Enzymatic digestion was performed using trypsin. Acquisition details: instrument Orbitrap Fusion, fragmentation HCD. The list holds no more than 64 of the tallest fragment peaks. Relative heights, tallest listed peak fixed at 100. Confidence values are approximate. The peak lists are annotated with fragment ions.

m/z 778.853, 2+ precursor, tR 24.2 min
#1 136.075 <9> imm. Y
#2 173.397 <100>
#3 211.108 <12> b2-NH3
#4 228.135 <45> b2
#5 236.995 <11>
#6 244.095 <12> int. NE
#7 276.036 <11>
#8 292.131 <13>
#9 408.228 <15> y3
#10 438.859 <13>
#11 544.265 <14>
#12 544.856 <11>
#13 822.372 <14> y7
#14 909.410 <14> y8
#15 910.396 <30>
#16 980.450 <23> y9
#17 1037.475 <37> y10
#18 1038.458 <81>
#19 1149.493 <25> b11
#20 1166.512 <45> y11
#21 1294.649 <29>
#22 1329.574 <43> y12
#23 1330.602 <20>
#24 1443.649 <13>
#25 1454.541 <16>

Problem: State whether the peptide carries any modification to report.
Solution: Yes, this peptide carries deamidation on Q4.

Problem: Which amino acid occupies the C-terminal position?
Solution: Lysine (K).

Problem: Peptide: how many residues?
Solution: The peptide has 14 residues.

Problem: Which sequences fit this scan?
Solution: INYQ(+0.98)GASGNENFNK, 0.98

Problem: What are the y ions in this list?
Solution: y3, y7, y8, y9, y10, y11 and y12.

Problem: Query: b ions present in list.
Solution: b2 and b11.

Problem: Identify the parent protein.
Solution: Leucine-binding protein domain-containing protein (FEAC_21700, A0A0D8FSZ8), residues 387 to 400.